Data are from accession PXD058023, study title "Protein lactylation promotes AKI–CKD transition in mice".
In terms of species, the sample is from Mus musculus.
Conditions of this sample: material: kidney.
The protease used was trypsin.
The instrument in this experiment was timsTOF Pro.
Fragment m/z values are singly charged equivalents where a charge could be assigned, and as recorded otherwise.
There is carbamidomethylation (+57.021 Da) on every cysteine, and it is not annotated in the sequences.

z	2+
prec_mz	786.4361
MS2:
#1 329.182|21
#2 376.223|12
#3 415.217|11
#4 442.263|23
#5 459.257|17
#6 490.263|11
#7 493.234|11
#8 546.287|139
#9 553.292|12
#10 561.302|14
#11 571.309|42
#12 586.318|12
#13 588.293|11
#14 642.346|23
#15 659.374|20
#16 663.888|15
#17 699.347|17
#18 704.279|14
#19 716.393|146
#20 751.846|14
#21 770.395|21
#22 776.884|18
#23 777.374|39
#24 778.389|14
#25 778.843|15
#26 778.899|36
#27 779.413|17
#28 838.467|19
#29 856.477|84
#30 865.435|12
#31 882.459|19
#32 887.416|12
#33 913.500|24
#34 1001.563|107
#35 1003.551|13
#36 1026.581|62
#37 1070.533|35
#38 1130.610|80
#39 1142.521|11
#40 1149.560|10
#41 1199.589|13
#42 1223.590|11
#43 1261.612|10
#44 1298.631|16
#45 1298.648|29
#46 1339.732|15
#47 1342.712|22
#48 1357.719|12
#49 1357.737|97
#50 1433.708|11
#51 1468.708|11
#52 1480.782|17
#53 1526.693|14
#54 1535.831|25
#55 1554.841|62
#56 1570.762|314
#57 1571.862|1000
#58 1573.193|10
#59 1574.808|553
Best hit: TLNLEK[hydroxyisobutyryl]AGISTNPK (fairly high)
Bonds covered: 8 of 13
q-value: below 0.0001
Protein match: Thioredoxin reductase 2, mitochondrial (Txnrd2, Q9JLT4)
Species: Mus musculus
Precursor neutral mass: 1570.858 Da
Residues whose order the peaks leave open: T1-L2, K6-A7, T11-K14
Matched peaks: [(459.26, "y4+"), (546.29, "y5+"), (659.37, "y6+"), (716.39, "y7+"), (1001.56, "y9+"), (1130.61, "y10+"), (1357.74, "y12+"), (329.18, "b3+"), (442.26, "b4+"), (571.31, "b5+"), (856.48, "b7+"), (913.50, "b8+"), (1026.58, "b9+"), (642.35, "y6-NH3+"), (770.40, "y8-NH3+"), (1339.73, "y12-H2O+"), (553.29, "b5-H2O+"), (838.47, "b7-H2O+"), (1571.86, "parent+"), (415.22, "EK[hydroxyisobutyryl]A internal")]